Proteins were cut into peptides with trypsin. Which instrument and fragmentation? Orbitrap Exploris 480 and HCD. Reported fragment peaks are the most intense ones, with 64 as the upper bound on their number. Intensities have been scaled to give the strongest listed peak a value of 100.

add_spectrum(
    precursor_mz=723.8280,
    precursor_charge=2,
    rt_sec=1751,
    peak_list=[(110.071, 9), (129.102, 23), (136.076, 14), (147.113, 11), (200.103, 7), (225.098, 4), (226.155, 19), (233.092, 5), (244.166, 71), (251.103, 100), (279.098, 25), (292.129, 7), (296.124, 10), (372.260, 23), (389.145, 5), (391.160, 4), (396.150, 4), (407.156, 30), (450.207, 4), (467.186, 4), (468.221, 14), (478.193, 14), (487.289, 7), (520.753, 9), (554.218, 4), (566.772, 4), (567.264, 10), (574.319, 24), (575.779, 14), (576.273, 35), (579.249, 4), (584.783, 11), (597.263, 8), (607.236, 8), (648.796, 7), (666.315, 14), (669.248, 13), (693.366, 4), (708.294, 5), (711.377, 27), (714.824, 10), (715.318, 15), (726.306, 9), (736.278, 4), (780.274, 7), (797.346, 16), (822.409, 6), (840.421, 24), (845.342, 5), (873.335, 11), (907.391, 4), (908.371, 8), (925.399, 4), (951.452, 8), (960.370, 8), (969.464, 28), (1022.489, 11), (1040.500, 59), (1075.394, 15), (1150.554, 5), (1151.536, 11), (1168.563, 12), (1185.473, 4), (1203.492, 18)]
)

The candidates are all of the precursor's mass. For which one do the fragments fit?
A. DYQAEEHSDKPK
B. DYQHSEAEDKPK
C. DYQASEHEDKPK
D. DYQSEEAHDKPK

Answer A: DYQAEEHSDKPK.

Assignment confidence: almost certain, 99%
Matched peaks:
- 110.07: imm(H)
- 129.10: y1-H2O
- 136.08: imm(Y)
- 147.11: y1
- 200.10: internal QA
- 225.10: internal HS
- 226.16: y2-H2O
- 244.17: y2
- 251.10: a2
- 279.10: b2
- 292.13: internal YQ
- 372.26: y3
- 389.15: b3-H2O
- 396.15: internal EEH
- 407.16: b3
- 467.19: internal AEEH
- 468.22: internal HSDK
- 478.19: b4
- 487.29: y4
- 520.75: y9 2+
- 574.32: y5
- 575.78: y10-H2O 2+
- 576.27: y10-NH3 2+
- 584.78: y10 2+
- 607.24: b5
- 666.32: y11 2+
- 693.37: y6-H2O
- 711.38: y6
- 714.82: precursor-H2O 2+
- 715.32: precursor-NH3 2+
- 736.28: b6
- 822.41: y7-H2O
- 840.42: y7
- 845.34: a7
- 873.34: b7
- 951.45: y8-H2O
- 960.37: b8
- 969.46: y8
- 1022.49: y9-H2O
- 1040.50: y9
- 1075.39: b9
- 1150.55: y10-H2O
- 1151.54: y10-NH3
- 1168.56: y10
- 1185.47: b10-H2O
- 1203.49: b10